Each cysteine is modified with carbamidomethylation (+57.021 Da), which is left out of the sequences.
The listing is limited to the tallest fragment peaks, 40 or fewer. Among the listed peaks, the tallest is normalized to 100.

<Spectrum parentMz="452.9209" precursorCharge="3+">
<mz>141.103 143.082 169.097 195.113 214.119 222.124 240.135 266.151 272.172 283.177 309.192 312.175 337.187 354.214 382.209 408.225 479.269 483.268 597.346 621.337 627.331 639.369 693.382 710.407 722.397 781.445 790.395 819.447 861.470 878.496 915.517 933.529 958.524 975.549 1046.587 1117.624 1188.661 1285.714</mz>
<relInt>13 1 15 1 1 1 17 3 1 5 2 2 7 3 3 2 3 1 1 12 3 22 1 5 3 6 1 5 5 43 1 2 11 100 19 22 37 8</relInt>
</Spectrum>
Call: APAAAPPAAPGGRPR
Confidence: high
Could also be: n/a
Mods: none
Formula: C59H97N21O16
Mass error: -1.0 ppm
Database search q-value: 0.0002
Protein match: Protein DEK (LOC113494226, A0A7E5VIU7)
Taxon: Trichoplusia ni
Neutral mass: 1355.741 Da
Order not fixed by the main ion series: P10-R13, P14-R15
Marked peaks:
- 272.172: y2
- 639.369: y6
- 710.407: y7
- 781.445: y8
- 878.496: y9
- 975.549: y10
- 1046.587: y11
- 1117.624: y12
- 1188.661: y13
- 1285.714: y14
- 169.097: b2
- 240.135: b3
- 382.209: b5
- 693.382: y7-NH3
- 861.470: y9-NH3
- 958.524: y10-NH3
- 222.124: b3-H2O
- 141.103: a2
- 354.214: a5
- 143.082: int. AA
- 195.113: int. PP
- 214.119: int. AAA
- 266.151: int. APP
- 337.187: int. AAPP
- 408.225: int. PAAAP

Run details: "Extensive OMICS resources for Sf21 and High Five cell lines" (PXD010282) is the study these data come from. Species in the dataset: Spodoptera frugiperda and Trichoplusia ni. Recorded for this sample: strain: High Five; material: cells; extract: tryptic peptides, high pH reversed-phase prefractionated; method: MaxQuant Andromeda peak list, HCD FTMS. The proteins were cleaved with trypsin. Multiply charged fragments may be listed at their singly charged m/z, since the data were charge-deconvoluted.